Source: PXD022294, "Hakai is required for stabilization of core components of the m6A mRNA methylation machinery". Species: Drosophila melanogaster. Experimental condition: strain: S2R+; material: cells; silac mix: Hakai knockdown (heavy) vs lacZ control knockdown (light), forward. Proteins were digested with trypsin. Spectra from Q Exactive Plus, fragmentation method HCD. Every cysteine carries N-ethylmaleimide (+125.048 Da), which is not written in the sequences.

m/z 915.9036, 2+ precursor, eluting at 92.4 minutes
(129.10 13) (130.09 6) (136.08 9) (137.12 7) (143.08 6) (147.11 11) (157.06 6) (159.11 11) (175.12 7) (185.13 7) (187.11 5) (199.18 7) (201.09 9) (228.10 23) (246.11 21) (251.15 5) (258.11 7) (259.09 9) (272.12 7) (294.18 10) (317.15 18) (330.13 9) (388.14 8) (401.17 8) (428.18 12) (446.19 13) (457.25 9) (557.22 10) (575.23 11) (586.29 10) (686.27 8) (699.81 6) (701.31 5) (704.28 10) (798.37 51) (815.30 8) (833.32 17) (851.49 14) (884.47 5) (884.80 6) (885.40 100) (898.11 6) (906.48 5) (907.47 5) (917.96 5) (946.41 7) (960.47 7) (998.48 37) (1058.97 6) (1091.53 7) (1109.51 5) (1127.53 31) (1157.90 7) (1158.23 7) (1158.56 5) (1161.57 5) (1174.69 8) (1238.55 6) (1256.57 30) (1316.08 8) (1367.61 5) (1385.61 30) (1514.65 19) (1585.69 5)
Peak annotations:
  147.11 y1
  294.18 y2
  457.25 y3
  586.29 y4
  701.31 y5
  798.37 y6
  885.40 y7
  998.48 y8
  1127.53 y9
  1256.57 y10
  1385.61 y11
  1514.65 y12
  1585.69 y13
  246.11 b3
  317.15 b4
  446.19 b5
  575.23 b6
  704.28 b7
  833.32 b8
  946.41 b9
  129.10 y1-H2O
  130.09 y1-NH3
  1109.51 y9-H2O
  1238.55 y10-H2O
  1367.61 y11-H2O
  157.06 b2-H2O
  228.10 b3-H2O
  428.18 b5-H2O
  557.22 b6-H2O
  686.27 b7-H2O
  815.30 b8-H2O
  143.08 AA internal
  201.09 AE internal
  259.09 EE internal
  272.12 AAE internal
  330.13 AEE internal
  388.14 EEE internal
  401.17 AAEE internal
  136.08 Y immonium
Assignment: SSAAEEEEISPN[+0.9840]EYFK
Estimated confidence: confident, 98%
Theoretical neutral mass: 1829.7843 Da; Matched intensity: 79%; Precursor neutral mass: 1829.793 Da